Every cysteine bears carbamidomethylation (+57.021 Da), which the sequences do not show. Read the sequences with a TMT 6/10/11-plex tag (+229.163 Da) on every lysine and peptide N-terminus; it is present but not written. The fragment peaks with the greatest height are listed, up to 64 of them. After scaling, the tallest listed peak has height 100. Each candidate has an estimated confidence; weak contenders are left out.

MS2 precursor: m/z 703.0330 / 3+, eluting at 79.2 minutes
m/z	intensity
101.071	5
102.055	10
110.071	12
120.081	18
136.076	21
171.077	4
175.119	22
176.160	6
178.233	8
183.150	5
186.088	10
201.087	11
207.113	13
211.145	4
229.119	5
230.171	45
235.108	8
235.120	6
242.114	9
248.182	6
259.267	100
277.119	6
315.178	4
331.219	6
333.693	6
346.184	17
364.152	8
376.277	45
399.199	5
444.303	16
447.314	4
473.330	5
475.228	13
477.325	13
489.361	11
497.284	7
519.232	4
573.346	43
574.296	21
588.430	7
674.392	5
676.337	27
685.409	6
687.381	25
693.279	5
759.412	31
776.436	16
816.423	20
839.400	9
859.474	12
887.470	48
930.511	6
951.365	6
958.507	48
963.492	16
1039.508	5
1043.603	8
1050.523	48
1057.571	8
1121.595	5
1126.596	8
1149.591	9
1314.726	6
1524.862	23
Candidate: TLEEGQAVSFEIVEGNR
Probability correct: 0.99
Mods: only the fixed ones
Elemental formula: C88[13C]4H148N23[15N]O32
Calculated mass: 2106.0796 Da
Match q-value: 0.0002
Protein's organism: Bacillus subtilis
Stretches of unproven order: E4-G5, G15-N16
Peaks accounted for:
101.071	5	imm. Q
102.055	10	imm. E
110.071	12	?
120.081	18	imm. F
136.076	21	?
171.077	4	?
175.119	22	y1
176.160	6	?
178.233	8	?
183.150	5	?
186.088	10	internal-GQ
201.087	11	?
207.113	13	internal-SF-CO
211.145	4	?
229.119	5	internal-VE
230.171	45	intact tag
235.108	8	internal-SF
235.120	6	?
242.114	9	?
248.182	6	?
259.267	100	?
277.119	6	internal-FE
315.178	4	?
331.219	6	b1
333.693	6	?
346.184	17	y3
364.152	8	internal-SFE
376.277	45	?
399.199	5	?
444.303	16	b2
447.314	4	?
473.330	5	?
475.228	13	y4
477.325	13	?
489.361	11	?
497.284	7	?
519.232	4	?
573.346	43	b3
574.296	21	y5
588.430	7	?
674.392	5	?
676.337	27	?
685.409	6	?
687.381	25	y6
693.279	5	?
759.412	31	b5
776.436	16	?
816.423	20	y7
839.400	9	?
859.474	12	a6
887.470	48	b6
930.511	6	a7
951.365	6	?
958.507	48	b7
963.492	16	y8
1039.508	5	?
1043.603	8	?
1050.523	48	y9
1057.571	8	b8
1121.595	5	?
1126.596	8	b9-H2O
1149.591	9	y10
1314.726	6	?
1524.862	23	?

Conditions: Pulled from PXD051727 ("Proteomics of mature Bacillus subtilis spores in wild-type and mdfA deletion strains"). Sample species: Bacillus subtilis PY79. Sample conditions: strain: PY79; material: mature spores; extract: high pH reversed-phase peptide fraction; fraction: 2. The digest was prepared with trypsin. Spectrometer: Orbitrap Fusion.